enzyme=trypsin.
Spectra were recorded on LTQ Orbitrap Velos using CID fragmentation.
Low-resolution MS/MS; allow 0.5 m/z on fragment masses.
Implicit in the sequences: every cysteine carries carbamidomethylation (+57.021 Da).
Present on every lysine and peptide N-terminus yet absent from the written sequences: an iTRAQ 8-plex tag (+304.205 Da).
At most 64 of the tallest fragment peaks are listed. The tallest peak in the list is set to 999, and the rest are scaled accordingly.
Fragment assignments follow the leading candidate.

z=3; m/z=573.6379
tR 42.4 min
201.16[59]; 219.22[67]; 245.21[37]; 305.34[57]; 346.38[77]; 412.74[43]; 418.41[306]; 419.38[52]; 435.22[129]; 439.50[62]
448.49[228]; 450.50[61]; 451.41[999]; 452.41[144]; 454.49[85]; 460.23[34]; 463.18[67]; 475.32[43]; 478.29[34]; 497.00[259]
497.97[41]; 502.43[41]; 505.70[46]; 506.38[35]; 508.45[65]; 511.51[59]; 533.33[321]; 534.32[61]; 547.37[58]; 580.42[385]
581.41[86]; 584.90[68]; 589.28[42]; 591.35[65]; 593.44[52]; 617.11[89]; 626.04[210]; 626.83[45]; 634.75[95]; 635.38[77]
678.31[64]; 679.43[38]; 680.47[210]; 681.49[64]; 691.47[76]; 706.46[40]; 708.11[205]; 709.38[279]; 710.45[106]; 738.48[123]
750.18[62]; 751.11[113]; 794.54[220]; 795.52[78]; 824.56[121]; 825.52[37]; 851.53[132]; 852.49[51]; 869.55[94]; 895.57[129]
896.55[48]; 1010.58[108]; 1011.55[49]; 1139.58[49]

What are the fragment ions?
y1 +K at 451.41, y2 +E at 580.42, y3 +E at 709.38, y4 +D at 824.56, y4^2+ at 412.74, b1 +L at 418.41, b2 +D at 533.33, b3 +F at 680.47, b4 +N at 794.54, b5 +T at 895.57, b5^2+ at 448.49, b6 +D at 1010.58, b7 +E at 1139.58, b8^2+ +E at 634.75, y3-H2O at 691.47, y5-H2O^2+ at 454.49, b6-H2O^2+ at 497.00, b8-H2O^2+ at 626.04, b1 iso1 at 419.38, y1 iso1 at 452.41, b2 iso1 at 534.32, y2 iso1 at 581.41, b3 iso1 at 681.49, y3 iso1 at 710.45, b4 iso1 at 795.52, y4 iso1 at 825.52, b5 iso1 at 896.55, b6 iso1 at 1011.55

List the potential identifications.
LDFNTDEEK (confident, 99%)

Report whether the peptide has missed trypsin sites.
It has none.

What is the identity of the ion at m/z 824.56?
The peak at m/z 824.56 is the ion y4, which here means the last 4 residues (DEEK), charge 1+.

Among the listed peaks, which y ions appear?
y1, y2, y3 and y4.

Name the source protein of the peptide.
Exosome RNA helicase MTR4 (Mtrex, A0A8I5ZXU0, Rattus norvegicus), residues 409 to 417.